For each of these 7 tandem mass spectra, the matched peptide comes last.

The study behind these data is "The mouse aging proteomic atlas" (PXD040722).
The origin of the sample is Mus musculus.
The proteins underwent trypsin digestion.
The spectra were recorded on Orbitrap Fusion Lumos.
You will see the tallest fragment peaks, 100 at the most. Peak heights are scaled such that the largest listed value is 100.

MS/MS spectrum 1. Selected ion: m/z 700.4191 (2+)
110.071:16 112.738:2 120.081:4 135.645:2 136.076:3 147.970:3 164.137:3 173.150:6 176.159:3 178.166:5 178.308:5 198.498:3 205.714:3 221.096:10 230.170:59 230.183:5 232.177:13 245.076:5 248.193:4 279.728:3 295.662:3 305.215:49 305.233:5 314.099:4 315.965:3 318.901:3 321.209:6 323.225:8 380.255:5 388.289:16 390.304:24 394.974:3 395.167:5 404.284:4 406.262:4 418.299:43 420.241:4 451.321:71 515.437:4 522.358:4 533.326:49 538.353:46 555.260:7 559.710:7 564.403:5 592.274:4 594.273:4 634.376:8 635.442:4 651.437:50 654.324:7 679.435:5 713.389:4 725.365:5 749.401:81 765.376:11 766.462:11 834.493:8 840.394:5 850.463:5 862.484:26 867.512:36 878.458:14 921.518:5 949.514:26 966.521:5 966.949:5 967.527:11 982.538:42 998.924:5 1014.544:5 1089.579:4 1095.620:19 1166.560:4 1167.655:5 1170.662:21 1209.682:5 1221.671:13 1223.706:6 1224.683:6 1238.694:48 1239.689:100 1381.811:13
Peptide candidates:
#1 (+304.21)-IDTDLSK(+304.21) | near certain, 99%
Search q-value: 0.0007; Residues the ladder does not order: none
Ion assignments: cleaved tag (305.215), a(1) (390.304), b(1) (418.299), y(1) (451.321), b(2) (533.326), y(2) (538.353), b(3) (634.376), y(3) (651.437), b(4) (749.401), y(4) (766.462), a(5) (834.493), b(5) (862.484), y(5) (867.512), a(6) (921.518), b(6) (949.514), y(6) (982.538)

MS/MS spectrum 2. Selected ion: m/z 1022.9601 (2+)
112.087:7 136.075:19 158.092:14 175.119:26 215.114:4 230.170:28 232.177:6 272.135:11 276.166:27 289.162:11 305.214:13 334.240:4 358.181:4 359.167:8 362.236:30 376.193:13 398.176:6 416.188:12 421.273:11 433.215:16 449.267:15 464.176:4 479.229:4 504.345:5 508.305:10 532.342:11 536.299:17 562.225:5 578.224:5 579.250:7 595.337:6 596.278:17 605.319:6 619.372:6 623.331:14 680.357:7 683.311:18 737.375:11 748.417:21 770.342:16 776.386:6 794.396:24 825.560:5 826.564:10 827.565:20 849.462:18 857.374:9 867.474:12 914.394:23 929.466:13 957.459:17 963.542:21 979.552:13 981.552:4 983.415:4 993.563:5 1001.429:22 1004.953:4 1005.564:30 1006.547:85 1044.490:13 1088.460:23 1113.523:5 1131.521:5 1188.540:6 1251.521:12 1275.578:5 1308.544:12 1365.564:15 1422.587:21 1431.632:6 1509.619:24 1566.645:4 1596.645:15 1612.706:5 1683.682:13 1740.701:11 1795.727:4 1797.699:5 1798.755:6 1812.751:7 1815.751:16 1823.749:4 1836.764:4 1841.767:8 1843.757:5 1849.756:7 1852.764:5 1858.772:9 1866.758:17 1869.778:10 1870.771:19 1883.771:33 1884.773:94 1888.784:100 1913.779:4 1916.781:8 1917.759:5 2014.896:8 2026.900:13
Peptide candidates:
#1 (+304.21)-GSSSGGGYSSGSSSYGSGGR | near certain, 99%
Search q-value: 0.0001; Residues the ladder does not order: none
Ion assignments: imm. R-NH3 (112.087), imm. Y (136.075), y(1)-NH3 (158.092), y(1) (175.119), y(2)-NH3 (215.114), y(3)-NH3 (272.135), y(3) (289.162), cleaved tag (305.214), a(1) (334.240), y(4)-H2O (358.181), y(4)-NH3 (359.167), b(1) (362.236), y(4) (376.193), y(5)-NH3 (416.188), a(2) (421.273), y(5) (433.215), b(2) (449.267), a(3) (508.305), b(3) (536.299), y(6)-NH3 (579.250), a(4) (595.337), y(6) (596.278), b(4)-H2O (605.319), b(4) (623.331), b(5) (680.357), y(7) (683.311), b(6) (737.375), y(8) (770.342), b(7)-H2O (776.386), b(7) (794.396), y(9) (857.374), y(10) (914.394), a(8) (929.466), b(8) (957.459), y(11)-H2O (983.415), y(11) (1001.429), b(9) (1044.490), y(12) (1088.460), b(10) (1131.521), b(11) (1188.540), y(13) (1251.521), b(12) (1275.578), y(14) (1308.544), y(15) (1365.564), y(16) (1422.587), b(14)-H2O (1431.632), y(17) (1509.619), y(18) (1596.645), b(15) (1612.706), y(19) (1683.682)

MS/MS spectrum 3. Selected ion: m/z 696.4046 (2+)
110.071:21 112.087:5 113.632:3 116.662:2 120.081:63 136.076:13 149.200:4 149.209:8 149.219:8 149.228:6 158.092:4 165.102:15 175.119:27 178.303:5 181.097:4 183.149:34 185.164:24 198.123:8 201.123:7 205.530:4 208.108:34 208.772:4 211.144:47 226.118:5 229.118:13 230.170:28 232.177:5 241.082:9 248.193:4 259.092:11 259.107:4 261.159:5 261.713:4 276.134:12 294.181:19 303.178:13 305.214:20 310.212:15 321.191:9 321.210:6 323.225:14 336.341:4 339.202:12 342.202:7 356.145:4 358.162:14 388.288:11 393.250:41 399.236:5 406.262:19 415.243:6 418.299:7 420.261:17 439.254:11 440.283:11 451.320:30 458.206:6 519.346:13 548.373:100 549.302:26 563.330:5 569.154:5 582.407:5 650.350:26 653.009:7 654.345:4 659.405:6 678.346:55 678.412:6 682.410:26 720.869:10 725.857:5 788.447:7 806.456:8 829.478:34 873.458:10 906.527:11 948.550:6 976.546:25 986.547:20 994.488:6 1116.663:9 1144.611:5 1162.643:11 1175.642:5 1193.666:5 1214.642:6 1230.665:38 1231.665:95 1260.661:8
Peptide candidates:
#1 (+304.21)-TLYFFIAGR | near certain, 99%
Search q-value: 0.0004; Residues the ladder does not order: A7-G8
Ion assignments: imm. R-NH3 (112.087), imm. F (120.081), imm. Y (136.076), y(1)-NH3 (158.092), y(1) (175.119), y(3) (303.178), cleaved tag (305.214), y(4)-NH3 (399.236), b(1) (406.262), internal YFF (458.206), b(2) (519.346), y(5) (563.330), b(3) (682.410), b(4) (829.478), y(7) (873.458), a(5) (948.550), b(5) (976.546), y(8) (986.547)

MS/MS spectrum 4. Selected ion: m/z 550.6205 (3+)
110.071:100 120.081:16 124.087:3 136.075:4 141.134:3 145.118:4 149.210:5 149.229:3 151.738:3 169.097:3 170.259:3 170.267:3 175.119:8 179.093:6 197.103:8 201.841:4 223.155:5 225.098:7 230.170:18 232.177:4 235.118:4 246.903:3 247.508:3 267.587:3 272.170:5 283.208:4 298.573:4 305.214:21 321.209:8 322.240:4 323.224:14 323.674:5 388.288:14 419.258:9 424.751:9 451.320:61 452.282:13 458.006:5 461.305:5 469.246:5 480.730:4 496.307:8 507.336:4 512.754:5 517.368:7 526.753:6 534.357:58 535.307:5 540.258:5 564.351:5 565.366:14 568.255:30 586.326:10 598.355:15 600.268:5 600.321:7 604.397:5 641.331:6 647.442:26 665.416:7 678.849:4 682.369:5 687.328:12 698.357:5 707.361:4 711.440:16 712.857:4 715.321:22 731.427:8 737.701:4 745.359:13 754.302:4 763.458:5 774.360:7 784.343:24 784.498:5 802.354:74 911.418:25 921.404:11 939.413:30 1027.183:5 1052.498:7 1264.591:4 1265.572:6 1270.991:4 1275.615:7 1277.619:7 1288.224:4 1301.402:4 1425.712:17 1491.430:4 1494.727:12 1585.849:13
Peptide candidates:
#1 [+304.2071]-NC[+45.9877]FSHLM[+15.9949]K[+304.2071] | very likely, 90%
Ion assignments: imm. H (110.071), imm. F (120.081), internal SH-CO (197.103), internal SH (225.098), cleaved tag (305.214), b(1) (419.258), y(4)++ (424.751), y(1) (451.320), b(6)++ (526.753), y(2)-CH4SO (534.357), a(2) (540.258), b(2) (568.255), y(2) (598.355), b(7)++ (600.268), y(3)-CH4SO (647.442), a(3) (687.328), y(3) (711.440), b(3) (715.321), a(4) (774.360), b(4)-H2O (784.343), y(4)-CH4SO (784.498), b(4) (802.354), a(5) (911.418), b(5)-H2O (921.404), b(5) (939.413), b(6) (1052.498)

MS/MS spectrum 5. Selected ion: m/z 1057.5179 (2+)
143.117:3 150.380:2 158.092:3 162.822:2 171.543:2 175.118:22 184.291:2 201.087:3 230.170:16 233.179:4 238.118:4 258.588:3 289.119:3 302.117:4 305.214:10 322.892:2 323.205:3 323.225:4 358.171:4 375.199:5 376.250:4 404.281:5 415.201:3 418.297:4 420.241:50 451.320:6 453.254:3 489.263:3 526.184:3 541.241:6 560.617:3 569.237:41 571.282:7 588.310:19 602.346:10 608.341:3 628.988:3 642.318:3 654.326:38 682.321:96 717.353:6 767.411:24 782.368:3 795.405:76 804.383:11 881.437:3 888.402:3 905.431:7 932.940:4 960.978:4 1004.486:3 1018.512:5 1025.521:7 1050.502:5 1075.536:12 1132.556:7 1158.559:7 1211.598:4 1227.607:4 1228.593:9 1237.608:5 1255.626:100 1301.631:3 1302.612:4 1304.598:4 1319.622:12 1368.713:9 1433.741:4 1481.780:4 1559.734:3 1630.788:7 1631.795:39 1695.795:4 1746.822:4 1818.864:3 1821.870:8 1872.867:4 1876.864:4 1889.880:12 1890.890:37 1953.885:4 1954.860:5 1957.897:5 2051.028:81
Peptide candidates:
#1 [+304.2071]-DC[+45.9877]LIPM[+15.9949]GITSENVAER | very likely, 90%
Ion assignments: y(1)-NH3 (158.092), y(1) (175.118), internal AE (201.087), internal PM[+15.9949]G (302.117), cleaved tag (305.214), y(3)-NH3 (358.171), y(3) (375.199), internal IPM[+15.9949]G (415.201), b(1) (420.241), a(2) (541.241), b(2) (569.237), y(5)-NH3 (571.282), y(5) (588.310), a(3) (654.326), b(3) (682.321), y(6) (717.353), a(4) (767.411), b(4) (795.405), y(7) (804.383), y(8)-NH3 (888.402), y(8) (905.431), y(9) (1018.512), precursor-CH4SO++ (1025.521), y(10) (1075.536), y(12)-CH4SO (1255.626), y(12) (1319.622), y(13)-CH4SO (1368.713), y(15)-CH4SO (1630.788)

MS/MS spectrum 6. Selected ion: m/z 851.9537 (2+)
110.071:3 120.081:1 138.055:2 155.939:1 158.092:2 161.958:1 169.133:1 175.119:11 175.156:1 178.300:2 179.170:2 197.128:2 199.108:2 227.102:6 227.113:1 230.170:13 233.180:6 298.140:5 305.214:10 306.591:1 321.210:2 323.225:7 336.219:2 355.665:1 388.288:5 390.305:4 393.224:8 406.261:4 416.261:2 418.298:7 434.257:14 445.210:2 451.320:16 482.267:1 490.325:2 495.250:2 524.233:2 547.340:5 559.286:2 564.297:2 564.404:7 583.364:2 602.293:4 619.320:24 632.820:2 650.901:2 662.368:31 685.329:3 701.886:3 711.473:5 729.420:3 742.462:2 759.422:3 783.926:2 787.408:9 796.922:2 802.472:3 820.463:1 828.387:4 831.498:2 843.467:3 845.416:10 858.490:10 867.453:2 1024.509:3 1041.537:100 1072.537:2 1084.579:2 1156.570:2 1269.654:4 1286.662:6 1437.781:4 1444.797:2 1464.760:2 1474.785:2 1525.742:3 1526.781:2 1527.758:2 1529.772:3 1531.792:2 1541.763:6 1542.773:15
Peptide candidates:
#1 (+304.21)-ELDPVPEPEAFR | near certain, 99%
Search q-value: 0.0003; Residues the ladder does not order: P6-E7, P8-E9, A10-F11
Ion assignments: imm. F (120.081), y(1)-NH3 (158.092), internal PV-CO (169.133), y(1) (175.119), internal PV (197.128), internal PE-CO (199.108), internal PE (227.102), internal PEA (298.140), cleaved tag (305.214), y(3) (393.224), a(1) (406.261), b(1) (434.257), internal PEAF (445.210), internal PEPEA (524.233), b(2) (547.340), y(5)-NH3 (602.293), y(5) (619.320), b(3) (662.368), b(4) (759.422), y(7)-NH3 (828.387), y(7) (845.416), b(5) (858.490), y(9)-NH3 (1024.509), y(9) (1041.537), b(7) (1084.579), y(10) (1156.570), y(11) (1269.654)

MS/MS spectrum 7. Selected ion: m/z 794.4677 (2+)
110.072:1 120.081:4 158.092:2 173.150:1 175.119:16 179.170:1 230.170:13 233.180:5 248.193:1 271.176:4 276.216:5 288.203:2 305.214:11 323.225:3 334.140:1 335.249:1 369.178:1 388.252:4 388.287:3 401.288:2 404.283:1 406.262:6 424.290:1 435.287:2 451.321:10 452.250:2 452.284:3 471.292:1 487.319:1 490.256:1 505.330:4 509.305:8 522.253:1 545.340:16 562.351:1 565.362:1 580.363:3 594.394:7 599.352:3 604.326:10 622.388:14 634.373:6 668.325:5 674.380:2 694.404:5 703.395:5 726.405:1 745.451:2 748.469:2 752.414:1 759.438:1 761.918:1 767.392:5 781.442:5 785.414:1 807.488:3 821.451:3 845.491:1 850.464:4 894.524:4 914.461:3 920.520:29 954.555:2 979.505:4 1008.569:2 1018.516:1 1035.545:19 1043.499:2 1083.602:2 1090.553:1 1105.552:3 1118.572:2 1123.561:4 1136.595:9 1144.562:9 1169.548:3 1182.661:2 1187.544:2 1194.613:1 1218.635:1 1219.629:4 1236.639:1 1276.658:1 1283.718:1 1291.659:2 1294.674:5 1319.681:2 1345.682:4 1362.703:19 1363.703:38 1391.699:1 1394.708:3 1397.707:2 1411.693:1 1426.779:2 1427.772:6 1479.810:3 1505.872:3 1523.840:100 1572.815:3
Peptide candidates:
#1 (+304.21)-TVEFLNEK(+304.21) | very likely, 90%
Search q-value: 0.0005; Residues the ladder does not order: none
Ion assignments: imm. F (120.081), cleaved tag (305.214), b(1) (406.262), y(1) (451.321), b(2)-H2O (487.319), b(2) (505.330), y(2)-H2O (562.351), y(2) (580.363), b(3) (634.373), y(3) (694.404), b(4) (781.442), y(4) (807.488), b(5) (894.524), y(5) (954.555), b(6) (1008.569), y(6) (1083.602), y(7) (1182.661)